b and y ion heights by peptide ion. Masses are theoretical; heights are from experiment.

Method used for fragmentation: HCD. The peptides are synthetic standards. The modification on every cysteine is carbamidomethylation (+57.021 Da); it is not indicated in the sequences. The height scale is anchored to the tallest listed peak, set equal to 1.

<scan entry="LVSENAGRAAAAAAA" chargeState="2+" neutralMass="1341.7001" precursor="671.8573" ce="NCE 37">
<mz_array>1182.623 1130.555 1111.585 1043.523 1040.548 969.511 914.480 898.474 827.437 800.437 729.400 671.336 614.314 520.778 485.259 449.741 374.203 300.192 232.129 213.160 161.092</mz_array>
<intensity_array>0.18 1.00 0.38 0.11 0.26 0.16 0.31 0.09 0.11 0.23 0.20 0.16 0.06 0.18 0.20 0.23 0.05 0.12 0.09 0.79 0.57</intensity_array>
<ann>"b13" "y13" "b12" "y12" "b11" "b10" "y11" "b9" "b8" "y10" "y9" "b7" "b6" "b11²⁺" "b10²⁺" "b9²⁺" "y5" "b3" "y3" "b2" "y2"</ann>
</scan>

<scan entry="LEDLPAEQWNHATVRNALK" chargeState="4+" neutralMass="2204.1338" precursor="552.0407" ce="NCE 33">
<mz_array>1123.633 1009.590 872.531 867.955 819.429 801.494 783.910 719.389 700.446 655.360 639.335 616.667 601.378 578.973 562.320 546.622 505.299 471.245 358.161 260.197 243.134 147.113</mz_array>
<intensity_array>0.05 0.06 0.16 0.84 0.61 0.13 0.37 0.15 0.03 0.18 0.02 0.03 0.05 1.00 0.07 0.02 0.08 0.03 0.51 0.05 0.33 0.17</intensity_array>
<ann>"y10" "y9" "y8" "y15²⁺" "y14²⁺" "y7" "y13²⁺" "y12²⁺" "y6" "y11²⁺" "b6" "y16³⁺" "y5" "y15³⁺" "y10²⁺" "y14³⁺" "y9²⁺" "b4" "b3" "y2" "b2" "y1"</ann>
</scan>

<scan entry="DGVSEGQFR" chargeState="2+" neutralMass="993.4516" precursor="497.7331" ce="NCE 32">
<mz_array>822.410 723.342 636.310 507.267 450.246 362.175 359.156 322.187 272.124 175.119 173.056</mz_array>
<intensity_array>0.02 1.00 0.18 0.31 0.02 0.01 0.02 0.03 0.09 0.04 0.10</intensity_array>
<ann>"y7" "y6" "y5" "y4" "y3" "y6²⁺" "b4" "y2" "b3" "y1" "b2"</ann>
</scan>

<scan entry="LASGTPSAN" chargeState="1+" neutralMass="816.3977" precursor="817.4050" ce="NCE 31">
<mz_array>685.352 633.284 614.314 489.230 430.230 388.183 291.130 272.160 204.098 185.128 133.061</mz_array>
<intensity_array>0.04 0.02 0.02 0.05 0.05 1.00 0.07 0.02 0.07 0.02 0.03</intensity_array>
<ann>"b8" "y7" "b7" "y5" "b5" "y4" "y3" "b3" "y2" "b2" "y1"</ann>
</scan>

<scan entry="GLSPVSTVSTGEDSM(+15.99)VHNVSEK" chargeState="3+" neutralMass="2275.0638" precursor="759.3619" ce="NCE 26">
<mz_array>1535.664 1053.486 1046.494 1009.970 961.444 911.910 868.394 817.870 768.336 724.820 713.358 645.785 576.299 523.750 363.187 357.182 258.145 171.113 147.113</mz_array>
<intensity_array>0.12 0.27 0.06 0.53 0.22 1.00 0.29 0.25 0.57 0.12 0.12 0.04 0.10 0.06 0.06 0.06 0.18 0.27 0.08</intensity_array>
<ann>"y14" "y20²⁺" "y9" "y19²⁺" "y18²⁺" "y17²⁺" "y16²⁺" "y15²⁺" "y14²⁺" "y13²⁺" "y6" "y11²⁺" "y5" "y9²⁺" "y3" "y6²⁺" "b3" "b2" "y1"</ann>
</scan>

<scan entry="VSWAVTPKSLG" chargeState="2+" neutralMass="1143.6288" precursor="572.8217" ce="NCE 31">
<mz_array>1045.568 958.536 956.520 772.456 701.419 644.340 602.351 543.293 501.303 479.771 478.764 444.224 404.250 373.187 189.123 187.108</mz_array>
<intensity_array>0.10 0.15 0.06 0.56 0.52 0.03 0.73 0.07 1.00 0.12 0.01 0.34 0.11 0.15 0.10 0.18</intensity_array>
<ann>"y10" "y9" "b9" "y8" "y7" "b6" "y6" "b5" "y5" "y9²⁺" "b9²⁺" "b4" "y4" "b3" "y2" "b2"</ann>
</scan>

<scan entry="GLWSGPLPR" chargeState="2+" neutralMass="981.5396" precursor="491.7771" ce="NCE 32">
<mz_array>812.441 626.362 539.330 482.309 444.224 406.724 385.256 357.192 272.172 241.658 175.119 171.113</mz_array>
<intensity_array>0.41 1.00 0.58 0.31 0.03 0.02 0.01 0.04 0.17 0.02 0.02 0.06</intensity_array>
<ann>"y7" "y6" "y5" "y4" "b4" "y7²⁺" "y3" "b3" "y2" "y4²⁺" "y1" "b2"</ann>
</scan>

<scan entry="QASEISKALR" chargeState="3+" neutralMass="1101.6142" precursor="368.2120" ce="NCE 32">
<mz_array>816.494 687.451 574.367 487.785 487.335 452.267 416.178 408.751 359.240 344.229 288.203 287.687 244.171 200.103 175.119</mz_array>
<intensity_array>0.04 0.25 1.00 0.03 0.34 0.17 0.01 0.05 0.81 0.16 0.17 0.16 0.05 0.02 0.44</intensity_array>
<ann>"y7" "y6" "y5" "y9²⁺" "y4" "y8²⁺" "b4" "y7²⁺" "y3" "y6²⁺" "y2" "y5²⁺" "y4²⁺" "b2" "y1"</ann>
</scan>

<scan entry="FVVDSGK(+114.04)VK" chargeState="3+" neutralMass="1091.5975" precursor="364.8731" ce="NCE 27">
<mz_array>846.468 747.400 632.373 548.271 545.341 488.319 461.239 423.738 346.213 316.690 247.144 246.181 244.663 147.113</mz_array>
<intensity_array>0.10 1.00 0.76 0.02 0.23 0.26 0.04 0.03 0.06 0.03 0.54 0.20 0.03 0.21</intensity_array>
<ann>"y7" "y6" "y5" "b5" "y4" "y3" "b4" "y7²⁺" "b3" "y5²⁺" "b2" "y2" "y3²⁺" "y1"</ann>
</scan>

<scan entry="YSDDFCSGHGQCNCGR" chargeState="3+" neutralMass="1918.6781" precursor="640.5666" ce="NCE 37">
<mz_array>1292.468 1132.437 1045.405 988.384 878.815 851.325 835.299 777.785 720.272 666.245 646.737 566.722 523.206 494.695 392.171 251.103 232.140 175.119</mz_array>
<intensity_array>0.15 0.23 0.27 0.25 0.22 1.00 0.16 0.10 0.15 0.18 0.15 0.17 0.09 0.25 0.13 0.18 0.09 0.18</intensity_array>
<ann>"y11" "y10" "y9" "y8" "y15²⁺" "y7" "y14²⁺" "y13²⁺" "y12²⁺" "y5" "y11²⁺" "y10²⁺" "y9²⁺" "y8²⁺" "y3" "b2" "y2" "y1"</ann>
</scan>

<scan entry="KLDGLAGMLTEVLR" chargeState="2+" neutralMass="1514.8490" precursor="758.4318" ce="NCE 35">
<mz_array>1387.761 1274.677 1159.650 1129.592 1102.629 989.545 918.508 899.502 861.486 786.418 730.446 655.377 617.362 598.356 527.319 516.314 414.235 387.271 357.213 288.203 242.186 175.119</mz_array>
<intensity_array>0.19 0.66 0.54 0.03 0.16 1.00 0.78 0.02 0.14 0.05 0.17 0.04 0.15 0.14 0.16 0.05 0.04 0.14 0.26 0.09 0.14 0.33</intensity_array>
<ann>"y13" "y12" "y11" "b11" "y10" "y9" "y8" "b9" "y7" "b8" "y6" "b7" "y5" "b6" "b5" "y4" "b4" "y3" "b3" "y2" "b2" "y1"</ann>
</scan>